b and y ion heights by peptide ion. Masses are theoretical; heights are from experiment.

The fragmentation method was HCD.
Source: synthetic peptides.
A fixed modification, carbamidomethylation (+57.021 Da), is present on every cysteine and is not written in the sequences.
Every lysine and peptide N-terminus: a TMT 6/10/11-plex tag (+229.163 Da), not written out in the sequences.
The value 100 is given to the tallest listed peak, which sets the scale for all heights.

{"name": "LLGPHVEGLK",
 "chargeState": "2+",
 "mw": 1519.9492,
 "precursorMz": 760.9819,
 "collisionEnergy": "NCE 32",
 "mz": [343.254, 374.239, 376.276, 456.279, 456.338, 489.360, 504.806, 513.360, 516.806, 533.316, 546.381, 589.858, 610.413, 675.424, 747.471, 774.492, 846.540, 911.551, 975.582, 1008.604, 1032.604, 1065.625, 1145.688, 1178.709],
 "i": [100, 4, 58, 7, 81, 11, 16, 67, 7, 15, 75, 38, 3, 83, 43, 44, 27, 20, 35, 49, 12, 84, 17, 55],
 "ion": ["b1", "b5(2+)", "y1", "y6(2+)", "b2", "y2", "y7(2+)", "b3", "b8(2+)", "y8(2+)", "y3", "y9(2+)", "b4", "y4", "b5", "y5", "b6", "y6", "b7", "y7", "b8", "y8", "b9", "y9"]}

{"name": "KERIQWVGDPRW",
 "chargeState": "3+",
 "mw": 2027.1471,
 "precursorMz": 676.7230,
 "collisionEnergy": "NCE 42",
 "mz": [205.097, 294.218, 358.739, 361.198, 436.790, 458.251, 493.332, 557.361, 587.428, 650.401, 699.935, 716.471, 728.445, 785.959],
 "i": [5, 2, 2, 4, 8, 100, 3, 7, 5, 4, 2, 3, 3, 24],
 "ion": ["y1", "b1(2+)", "b2(2+)", "y2", "b3(2+)", "y3", "b4(2+)", "b5(2+)", "b1", "b6(2+)", "b7(2+)", "b2", "b8(2+)", "b9(2+)"]}

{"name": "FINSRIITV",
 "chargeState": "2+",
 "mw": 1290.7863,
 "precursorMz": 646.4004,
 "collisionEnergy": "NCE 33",
 "mz": [219.134, 332.218, 377.239, 424.253, 458.285, 480.795, 490.323, 537.337, 587.861, 601.403, 604.366, 688.435, 691.398, 802.478, 915.562, 1073.667],
 "i": [66, 7, 60, 100, 11, 34, 35, 80, 80, 7, 32, 10, 11, 28, 49, 6],
 "ion": ["y2", "y3", "b1", "b5(2+)", "y8(2+)", "b6(2+)", "b2", "b7(2+)", "b8(2+)", "y5", "b3", "y6", "b4", "y7", "y8", "b7"]}

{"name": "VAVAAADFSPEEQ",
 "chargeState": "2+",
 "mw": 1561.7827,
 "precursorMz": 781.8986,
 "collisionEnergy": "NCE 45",
 "mz": [147.076, 276.119, 329.239, 400.276, 499.344, 502.214, 570.381, 641.418, 712.456, 827.482, 974.551],
 "i": [31, 4, 63, 100, 72, 6, 72, 38, 13, 43, 2],
 "ion": ["y1", "y2", "b1", "b2", "b3", "y4", "b4", "b5", "b6", "b7", "b8"]}

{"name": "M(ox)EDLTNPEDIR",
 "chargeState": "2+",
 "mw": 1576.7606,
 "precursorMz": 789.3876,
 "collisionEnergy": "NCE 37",
 "mz": [175.119, 288.203, 377.206, 403.230, 621.275, 629.325, 734.359, 743.368, 835.407, 844.416, 949.450, 957.500, 1072.527, 1201.570, 1290.572],
 "i": [21, 100, 2, 5, 4, 6, 2, 4, 1, 3, 3, 14, 4, 4, 1],
 "ion": ["y1", "y2", "b1", "y3", "b3", "y5", "b4", "y6", "b5", "y7", "b6", "y8", "y9", "y10", "b9"]}

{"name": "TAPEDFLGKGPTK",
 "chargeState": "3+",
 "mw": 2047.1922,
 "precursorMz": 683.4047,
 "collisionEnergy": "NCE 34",
 "mz": [331.218, 376.276, 402.255, 477.323, 494.831, 523.342, 574.376, 579.884, 628.350, 631.398, 653.418, 709.408, 710.932, 737.919, 743.377, 775.453, 823.980, 836.969, 859.498, 890.446, 988.656, 1003.530, 1045.677, 1060.551, 1158.761],
 "i": [44, 20, 64, 1, 13, 35, 20, 14, 8, 44, 100, 30, 13, 14, 46, 2, 47, 3, 19, 6, 1, 5, 6, 2, 1],
 "ion": ["b1", "y1", "b2", "y2", "y5(2+)", "y6(2+)", "y3", "y7(2+)", "b4", "y4", "y8(2+)", "b9(2+)", "y9(2+)", "b10(2+)", "b5", "y10(2+)", "y11(2+)", "b12(2+)", "y12(2+)", "b6", "y5", "b7", "y6", "b8", "y7"]}

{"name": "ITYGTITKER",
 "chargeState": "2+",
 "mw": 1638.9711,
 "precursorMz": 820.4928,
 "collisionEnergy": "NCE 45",
 "mz": [175.119, 304.162, 343.254, 444.302, 607.365, 661.419, 664.387, 762.467, 765.434, 875.551, 878.518, 1033.620, 1196.684, 1297.731],
 "i": [98, 8, 100, 52, 16, 12, 23, 13, 26, 10, 16, 23, 25, 25],
 "ion": ["y1", "y2", "b1", "b2", "b3", "y3", "b4", "y4", "b5", "y5", "b6", "y7", "y8", "y9"]}

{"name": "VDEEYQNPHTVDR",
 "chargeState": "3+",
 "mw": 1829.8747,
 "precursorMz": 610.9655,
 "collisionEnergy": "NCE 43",
 "mz": [175.119, 290.146, 314.164, 329.239, 362.690, 389.214, 444.266, 490.262, 573.308, 627.321, 702.351, 724.374, 838.417, 865.414, 966.475, 993.473, 1107.516],
 "i": [52, 5, 14, 13, 5, 8, 43, 48, 47, 21, 100, 43, 15, 25, 5, 12, 4],
 "ion": ["y1", "y2", "y5(2+)", "b1", "y6(2+)", "y3", "b2", "y4", "b3", "y5", "b4", "y6", "y7", "b5", "y8", "b6", "b7"]}

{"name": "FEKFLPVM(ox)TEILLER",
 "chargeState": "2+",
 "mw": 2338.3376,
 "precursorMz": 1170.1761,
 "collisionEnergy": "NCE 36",
 "mz": [175.119, 304.162, 377.239, 417.246, 506.281, 530.330, 643.414, 660.410, 733.928, 772.456, 784.452, 848.973, 863.539, 873.504, 905.515, 917.539, 962.057, 1010.608, 1123.692, 1216.661, 1220.744, 1319.813, 1329.745, 1476.813],
 "i": [62, 7, 18, 10, 26, 10, 34, 16, 4, 34, 4, 26, 56, 49, 16, 3, 6, 77, 100, 16, 5, 15, 4, 4],
 "ion": ["y1", "y2", "b1", "y3", "b2", "y4", "y5", "b7(2+)", "b8(2+)", "y6", "b9(2+)", "b10(2+)", "b3", "y7", "b11(2+)", "y13(2+)", "b12(2+)", "b4", "b5", "y10", "b6", "b7", "y11", "y12"]}

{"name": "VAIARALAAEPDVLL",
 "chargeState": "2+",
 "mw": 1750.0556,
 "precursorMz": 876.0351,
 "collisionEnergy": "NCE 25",
 "mz": [245.186, 329.239, 400.276, 462.813, 498.332, 513.360, 533.850, 556.334, 584.397, 598.372, 646.898, 685.377, 704.411, 753.946, 756.414, 810.488, 827.451, 924.619, 995.656, 1066.693, 1195.736, 1238.710, 1351.794, 1407.816, 1422.832, 1506.884],
 "i": [6, 7, 3, 1, 2, 3, 2, 17, 2, 24, 3, 3, 67, 78, 2, 100, 2, 4, 4, 5, 14, 1, 1, 2, 3, 2],
 "ion": ["y2", "b1", "b2", "b7(2+)", "b8(2+)", "b3", "b9(2+)", "y5", "b4", "b10(2+)", "b11(2+)", "y6", "b12(2+)", "b13(2+)", "y7", "b14(2+)", "y8", "b7", "b8", "b9", "b10", "y12", "y13", "b12", "y14", "b13"]}

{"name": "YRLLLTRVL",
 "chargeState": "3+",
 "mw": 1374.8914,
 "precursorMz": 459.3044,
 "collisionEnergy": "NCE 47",
 "mz": [132.102, 231.170, 275.171, 301.205, 331.713, 387.271, 388.255, 393.234, 444.797, 488.319, 495.321, 601.403, 662.419, 714.487, 775.503, 827.571],
 "i": [25, 27, 73, 57, 22, 12, 57, 65, 22, 100, 20, 90, 6, 51, 12, 18],
 "ion": ["y1", "y2", "b2(2+)", "y5(2+)", "b3(2+)", "y3", "b4(2+)", "b1", "b5(2+)", "y4", "b6(2+)", "y5", "b3", "y6", "b4", "y7"]}

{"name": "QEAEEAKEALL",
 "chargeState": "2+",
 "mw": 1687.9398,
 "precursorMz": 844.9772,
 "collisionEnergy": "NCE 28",
 "mz": [358.229, 487.271, 558.308, 622.848, 687.369, 722.888, 779.430, 802.524, 816.394, 873.561, 887.431, 1002.603, 1131.646, 1202.683, 1331.726],
 "i": [12, 13, 5, 9, 31, 53, 100, 2, 10, 8, 5, 6, 3, 8, 6],
 "ion": ["b1", "b2", "b3", "b7(2+)", "b8(2+)", "b9(2+)", "b10(2+)", "y5", "b5", "y6", "b6", "y7", "y8", "y9", "y10"]}